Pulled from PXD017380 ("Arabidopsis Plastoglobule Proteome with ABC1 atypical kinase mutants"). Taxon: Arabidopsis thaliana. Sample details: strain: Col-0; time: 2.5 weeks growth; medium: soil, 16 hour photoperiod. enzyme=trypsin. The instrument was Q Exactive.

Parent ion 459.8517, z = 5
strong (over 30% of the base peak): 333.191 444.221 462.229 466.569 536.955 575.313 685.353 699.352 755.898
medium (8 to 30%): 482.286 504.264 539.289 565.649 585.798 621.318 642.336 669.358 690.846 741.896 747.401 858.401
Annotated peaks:
mz,ion
333.191,y3 +ASR
462.229,y4 +E
575.313,y5 +L
669.358,b6
699.352,b12++
466.569,b12+++
755.898,b13++ +L
504.264,b13+++
444.221,y4-H2O
690.846,b12-NH3++
Peptide call: VQNVVEKPHNDHLPLLEASR
Estimated confidence: good
Other contenders: none close
Modified residues: none | Molecular formula: C100H163N31O31 | Calculated mass: 2294.2131 Da | Explained intensity: 70% | Bond coverage: 6 of 19 | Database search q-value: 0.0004 | Measured neutral mass: 2294.222 Da | Order not shown by the fragments: V1-E6, K7-H12, P14-L15, A18-R20